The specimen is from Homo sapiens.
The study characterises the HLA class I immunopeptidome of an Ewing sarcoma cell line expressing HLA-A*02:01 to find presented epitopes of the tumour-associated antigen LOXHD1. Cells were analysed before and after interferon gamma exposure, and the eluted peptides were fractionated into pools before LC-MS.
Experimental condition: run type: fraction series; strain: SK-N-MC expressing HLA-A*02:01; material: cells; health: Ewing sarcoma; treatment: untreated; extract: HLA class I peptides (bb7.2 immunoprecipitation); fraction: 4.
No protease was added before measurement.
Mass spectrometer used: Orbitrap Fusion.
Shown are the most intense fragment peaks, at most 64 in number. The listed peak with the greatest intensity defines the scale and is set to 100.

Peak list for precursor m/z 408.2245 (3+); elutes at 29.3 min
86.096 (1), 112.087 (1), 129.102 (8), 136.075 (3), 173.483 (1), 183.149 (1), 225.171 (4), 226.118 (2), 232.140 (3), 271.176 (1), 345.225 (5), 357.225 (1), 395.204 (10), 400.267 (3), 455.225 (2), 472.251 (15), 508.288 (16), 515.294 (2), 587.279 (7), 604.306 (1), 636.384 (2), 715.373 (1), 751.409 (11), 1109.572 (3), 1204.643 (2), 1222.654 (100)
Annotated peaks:
- 345.225: y3 +GRI
- 508.288: y4 +Y
- 636.384: y5 +K
- 751.409: y6 +D
- 357.225: b3 +RIS
- 472.251: b4 +D
- 587.279: b5 +D
- 715.373: b6 +K
- 271.176: y2-NH3
- 455.225: b4-NH3
- 1222.654: p
- 86.096: imm(L/I)
- 112.087: imm(R-NH3)
- 136.075: imm(Y)
Matches: {"RISDDKYGRI": 0.99}
Modifications: none
Chemical formula: C52H87N17O17
Monoisotopic mass: 1221.6466 Da
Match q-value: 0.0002
Source protein: Coatomer subunit delta (ARCN1, P48444)
Species: Homo sapiens
Neutral mass: 1221.652 Da
Stretches of unproven order: R1-S3, G8-I10